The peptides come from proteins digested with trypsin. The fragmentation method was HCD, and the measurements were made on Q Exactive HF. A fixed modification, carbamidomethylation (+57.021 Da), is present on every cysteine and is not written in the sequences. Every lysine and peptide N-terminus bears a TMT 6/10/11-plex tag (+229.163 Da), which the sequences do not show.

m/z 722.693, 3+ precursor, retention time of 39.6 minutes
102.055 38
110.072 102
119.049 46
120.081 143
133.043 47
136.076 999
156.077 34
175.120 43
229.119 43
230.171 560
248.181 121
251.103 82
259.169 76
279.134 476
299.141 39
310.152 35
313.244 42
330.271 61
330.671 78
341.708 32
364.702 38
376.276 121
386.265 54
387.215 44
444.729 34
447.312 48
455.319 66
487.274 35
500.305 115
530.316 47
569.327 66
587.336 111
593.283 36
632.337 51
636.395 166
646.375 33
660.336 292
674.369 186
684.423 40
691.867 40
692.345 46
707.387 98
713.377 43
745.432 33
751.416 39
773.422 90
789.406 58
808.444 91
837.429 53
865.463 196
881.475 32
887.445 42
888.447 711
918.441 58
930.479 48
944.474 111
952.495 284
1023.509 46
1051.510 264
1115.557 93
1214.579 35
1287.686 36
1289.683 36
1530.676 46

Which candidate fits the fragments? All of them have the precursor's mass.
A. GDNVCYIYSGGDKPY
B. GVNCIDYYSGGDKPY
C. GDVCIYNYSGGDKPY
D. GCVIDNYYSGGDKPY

Option: B; peptide: GVNCIDYYSGGDKPY.

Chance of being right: 0.99
Fragment assignments: 133.043 [imm C(cam)], 136.076 [imm Y], 229.119 [internal-ID], 230.171 [tag ion], 251.103 [internal-YS], 279.134 [y(2)], 386.265 [b(2)], 455.319 [internal-KP], 500.305 [b(3)], 530.316 [internal-GDK], 587.336 [internal-GGDK], 632.337 [a(4)], 636.395 [y(3)], 660.336 [b(4)], 751.416 [y(4)], 773.422 [b(5)], 808.444 [y(5)], 865.463 [y(6)], 888.447 [b(6)], 944.474 [b(13) 2+], 952.495 [y(7)], 1023.509 [a(7)], 1051.510 [b(7)], 1115.557 [y(8)], 1214.579 [b(8)], 1530.676 [b(12)]